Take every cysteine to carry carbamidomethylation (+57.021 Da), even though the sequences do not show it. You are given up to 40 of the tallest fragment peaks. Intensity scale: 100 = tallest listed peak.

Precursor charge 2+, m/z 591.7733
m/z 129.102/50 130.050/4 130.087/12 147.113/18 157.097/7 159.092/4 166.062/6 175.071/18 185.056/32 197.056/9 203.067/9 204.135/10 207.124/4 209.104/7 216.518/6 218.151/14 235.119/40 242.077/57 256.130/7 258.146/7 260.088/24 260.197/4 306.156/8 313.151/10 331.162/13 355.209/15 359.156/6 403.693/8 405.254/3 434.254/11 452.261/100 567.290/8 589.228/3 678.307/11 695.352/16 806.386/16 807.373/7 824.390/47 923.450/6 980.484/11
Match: DSGVEQDPHAK [99%]
Modified residues: none
Monoisotopic mass: 1181.5313 Da
Explained intensity: 87%
Backbone bonds with an ion: 9 of 10
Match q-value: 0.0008
Protein match: Thioredoxin domain-containing protein 5 (Txndc5, Q91W90)
Residues: 39-49
Protein's organism: Mus musculus
Cleavage: one end was not made by the enzyme
Residues whose order the peaks leave open: D1-S2
Interpreted peaks: 147.113 (y1); 218.151 (y2); 355.209 (y3); 452.261 (y4); 567.290 (y5); 695.352 (y6); 824.390 (y7); 923.450 (y8); 980.484 (y9); 203.067 (b2); 260.088 (b3); 359.156 (b4); 129.102 (y1-H2O); 130.087 (y1-NH3); 434.254 (y4-H2O); 806.386 (y7-H2O); 807.373 (y7-NH3); 403.693 (y7-H2O 2+); 185.056 (b2-H2O); 242.077 (b3-H2O); 175.071 (a2); 331.162 (a4); 157.097 (int. GV); 207.124 (int. PH-CO); 209.104 (int. HA); 235.119 (int. PH); 306.156 (int. PHA)

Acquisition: Sample species: Mus musculus. Conditions of this sample: material: prostate; treatment: untreated; time: 8 weeks. The proteins were cleaved with trypsin. Peptides were fragmented with HCD and the spectra were recorded on Q Exactive.